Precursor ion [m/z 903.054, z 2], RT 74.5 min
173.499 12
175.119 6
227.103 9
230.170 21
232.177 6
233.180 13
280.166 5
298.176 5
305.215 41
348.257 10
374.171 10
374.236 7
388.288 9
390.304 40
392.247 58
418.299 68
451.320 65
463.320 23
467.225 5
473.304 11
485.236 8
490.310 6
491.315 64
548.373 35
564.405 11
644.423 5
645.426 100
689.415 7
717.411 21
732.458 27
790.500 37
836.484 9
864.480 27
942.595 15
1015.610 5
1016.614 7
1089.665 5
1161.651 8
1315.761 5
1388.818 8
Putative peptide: [TMTpro]-IPSASAALPELK[TMTpro] (0.90)
Modifications: a TMTpro tag on the N-terminus and a TMTpro tag on K12; Elemental formula: C70[13C]14H143N15[15N]4O23; Matched intensity: 33%; Cleavages seen: 4 of 11; Species: Rattus norvegicus; Neutral mass: 1804.093 Da; Order not fixed by the main ion series: P2-L8, P9-E10
Ion assignments:
m/z 305.215: intact tag
m/z 390.304: a1
m/z 418.299: b1
m/z 451.320: y1
m/z 485.236: internal PSASAA
m/z 564.405: y2
m/z 790.500: y4
m/z 1015.610: b8

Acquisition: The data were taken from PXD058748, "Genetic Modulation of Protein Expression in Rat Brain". Organism: Rattus norvegicus. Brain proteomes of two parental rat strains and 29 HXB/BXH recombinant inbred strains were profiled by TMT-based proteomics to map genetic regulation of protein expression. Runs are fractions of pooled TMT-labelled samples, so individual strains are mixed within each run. The sample: material: whole brain. Protease used: trypsin. MS/MS on Orbitrap Fusion, fragmentation by HCD.